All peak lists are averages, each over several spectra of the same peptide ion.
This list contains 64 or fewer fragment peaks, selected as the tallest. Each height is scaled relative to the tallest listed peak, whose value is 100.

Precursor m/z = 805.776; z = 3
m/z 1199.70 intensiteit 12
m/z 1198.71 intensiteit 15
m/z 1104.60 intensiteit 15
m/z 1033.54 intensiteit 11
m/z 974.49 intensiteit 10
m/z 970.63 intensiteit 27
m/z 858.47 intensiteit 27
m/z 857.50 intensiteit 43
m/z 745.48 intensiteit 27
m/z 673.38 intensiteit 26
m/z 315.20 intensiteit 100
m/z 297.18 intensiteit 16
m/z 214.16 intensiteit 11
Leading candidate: TVVSQYGQQILDLLLAETQPAK - good, 90%
Chemical formula: C108H179N27O35
Intensity explained: 82%
Order not shown by the fragments: T1-I10, D12-L13, L15-A16, E17-Q19, P20-K22
Fragment matches: 315.20 y3, 857.50 y8, 858.47 y8+i, 970.63 y9, 673.38 y6, 297.18 y3-H2O, 1198.71 y11, 1104.60 b10, 974.49 b9-NH3

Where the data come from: Species sampled: Zea mays. Ion dissociation was performed by HCD. The fragment scans are low resolution (about ±0.5 m/z).